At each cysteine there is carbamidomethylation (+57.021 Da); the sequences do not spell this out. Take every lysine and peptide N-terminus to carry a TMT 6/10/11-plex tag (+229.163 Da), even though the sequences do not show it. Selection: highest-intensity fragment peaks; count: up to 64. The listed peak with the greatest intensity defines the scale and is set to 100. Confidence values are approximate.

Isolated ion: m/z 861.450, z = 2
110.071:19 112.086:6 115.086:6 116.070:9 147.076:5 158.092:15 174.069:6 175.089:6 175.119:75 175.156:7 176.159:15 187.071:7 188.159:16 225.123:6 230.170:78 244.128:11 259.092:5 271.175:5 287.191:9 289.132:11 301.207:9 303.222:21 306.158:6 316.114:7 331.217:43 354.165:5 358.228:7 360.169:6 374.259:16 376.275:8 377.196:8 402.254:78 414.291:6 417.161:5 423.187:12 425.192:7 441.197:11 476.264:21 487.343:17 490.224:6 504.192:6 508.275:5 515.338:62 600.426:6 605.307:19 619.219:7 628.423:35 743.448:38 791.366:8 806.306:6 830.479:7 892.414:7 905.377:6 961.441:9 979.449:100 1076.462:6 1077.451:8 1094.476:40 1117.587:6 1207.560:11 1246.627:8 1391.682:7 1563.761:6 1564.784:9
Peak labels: 112.09 is imm R-NH3, 158.09 is y1-NH3, 175.12 is y1, 187.07 is int. GE, 230.17 is intact tag, 259.09 is int. EE, 289.13 is y2-NH3, 303.22 is a1, 306.16 is y2, 316.11 is int. GEE, 331.22 is b1, 360.17 is y3-NH3, 374.26 is a2, 377.20 is y3, 402.25 is b2, 417.16 is int. TGEE, 476.26 is y4, 487.34 is a3, 490.22 is y9(2+), 515.34 is b3, 600.43 is a4, 605.31 is y5, 628.42 is b4, 743.45 is b5, 791.37 is y7, 830.48 is b6, 892.41 is y8, 961.44 is y9-H2O, 979.45 is y9, 1076.46 is y10-H2O, 1077.45 is y10-NH3, 1094.48 is y10, 1117.59 is b9, 1207.56 is y11, 1246.63 is b10, 1391.68 is y13
Suggested sequence: TALIN(+0.98)STGEEVAMR (almost certain, 99%)
Chemical formula: C69[13C]4H125N18[15N]O26S
Monoisotopic mass: 1720.8868 Da
Backbone bonds with an ion: 12 of 13
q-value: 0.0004
Protein's organism: Homo sapiens
Precursor neutral mass: 1720.885 Da

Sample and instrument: The biological material was derived from Homo sapiens. Protein cleavage by trypsin. Acquired on Q Exactive.